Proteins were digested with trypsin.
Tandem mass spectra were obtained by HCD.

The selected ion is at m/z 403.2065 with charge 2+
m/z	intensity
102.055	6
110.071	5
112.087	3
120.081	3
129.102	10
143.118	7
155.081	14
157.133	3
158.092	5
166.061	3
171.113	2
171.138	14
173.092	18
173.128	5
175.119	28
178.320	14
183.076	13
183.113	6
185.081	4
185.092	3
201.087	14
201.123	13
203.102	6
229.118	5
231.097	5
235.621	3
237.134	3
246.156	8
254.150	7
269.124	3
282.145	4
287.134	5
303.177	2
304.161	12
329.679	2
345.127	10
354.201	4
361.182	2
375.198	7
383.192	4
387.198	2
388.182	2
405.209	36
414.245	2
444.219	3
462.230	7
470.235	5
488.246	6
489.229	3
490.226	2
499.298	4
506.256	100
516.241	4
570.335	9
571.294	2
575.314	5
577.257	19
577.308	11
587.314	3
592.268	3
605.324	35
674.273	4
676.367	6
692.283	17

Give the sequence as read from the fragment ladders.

The precursor, m/z 403.2065 with charge state 2+, has neutral mass 804.398 Da.

y ladder (C-terminus first), start = water + proton (19.018):
y1 175.119: +156.101 = R
y2 304.161: +129.042 = E
y3 405.209: +101.048 = T
y4 506.256: +101.047 = T
y5 605.324: +99.068 = V
y6 676.367: +71.043 = A
Whole peptide (MH+) minus the last y ion: 129.04 = E

Calculated mass 804.398 Da; matched peptide EAVTTER.

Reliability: confident, 99%
Identified fragments: 102.055 [a(1)] | 112.087 [R-NH3 immonium] | 143.118 [int AV-CO] | 158.092 [y(1)-NH3] | 171.113 [int AV] | 173.092 [a(2)] | 173.128 [int VT-CO] | 175.119 [y(1)] | 183.076 [b(2)-H2O] | 183.113 [int VT-H2O] | 185.092 [int TT-H2O] | 201.087 [b(2)] | 201.123 [int VT] | 203.102 [int TT] | 231.097 [int TE] | 282.145 [b(3)-H2O] | 287.134 [y(2)-NH3] | 304.161 [y(2)] | 329.679 [y(6)-H2O++] | 383.192 [b(4)-H2O] | 387.198 [y(3)-H2O] | 388.182 [y(3)-NH3] | 405.209 [y(3)] | 488.246 [y(4)-H2O] | 489.229 [y(4)-NH3] | 506.256 [y(4)] | 587.314 [y(5)-H2O] | 605.324 [y(5)] | 676.367 [y(6)]